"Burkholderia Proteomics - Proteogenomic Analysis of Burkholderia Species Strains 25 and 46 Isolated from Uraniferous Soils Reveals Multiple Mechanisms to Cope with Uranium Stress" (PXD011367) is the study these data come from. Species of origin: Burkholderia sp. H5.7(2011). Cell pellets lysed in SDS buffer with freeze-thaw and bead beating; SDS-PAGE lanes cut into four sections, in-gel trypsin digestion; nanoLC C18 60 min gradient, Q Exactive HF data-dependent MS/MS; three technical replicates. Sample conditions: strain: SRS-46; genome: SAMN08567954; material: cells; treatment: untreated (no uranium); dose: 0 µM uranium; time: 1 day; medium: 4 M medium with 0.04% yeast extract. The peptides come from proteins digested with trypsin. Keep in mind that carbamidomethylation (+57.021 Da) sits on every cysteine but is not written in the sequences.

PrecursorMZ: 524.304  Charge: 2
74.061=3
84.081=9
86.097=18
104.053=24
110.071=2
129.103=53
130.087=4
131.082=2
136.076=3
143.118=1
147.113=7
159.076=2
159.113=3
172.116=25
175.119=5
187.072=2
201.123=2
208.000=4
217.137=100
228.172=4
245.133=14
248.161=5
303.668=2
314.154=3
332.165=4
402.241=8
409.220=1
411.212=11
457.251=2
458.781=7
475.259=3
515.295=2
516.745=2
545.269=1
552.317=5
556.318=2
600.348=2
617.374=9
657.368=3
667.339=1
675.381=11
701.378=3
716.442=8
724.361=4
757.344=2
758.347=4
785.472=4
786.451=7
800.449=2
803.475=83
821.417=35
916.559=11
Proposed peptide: MISVNRVTK
Match probability: 99%
Next best: -
Elemental formula: C44H82N14O13S | Theoretical neutral mass: 1046.5906 Da | Bond coverage: 7 of 8 | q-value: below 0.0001
Peaks accounted for:
m/z 74.06: imm T
m/z 84.08: imm K-NH3
m/z 86.10: imm L/I
m/z 104.05: imm M
m/z 129.10: y1-H2O
m/z 130.09: y1-NH3
m/z 147.11: y1
m/z 201.12: int. IS
m/z 217.14: a2
m/z 245.13: b2
m/z 248.16: y2
m/z 314.15: b3-H2O
m/z 332.17: b3
m/z 402.24: y7²⁺
m/z 457.25: int. SVNR
m/z 458.78: y8²⁺
m/z 515.30: p-H2O²⁺
m/z 600.35: y5-NH3
m/z 617.37: y5
m/z 701.38: b6
m/z 716.44: y6
m/z 786.45: y7-NH3
m/z 800.45: b7
m/z 803.48: y7
m/z 916.56: y8
Probably mixed in: VKPGDTLYR [z=2] - y1 175.12, b2 228.17, y4 552.32, y5 667.34, y6 724.36, y7 821.42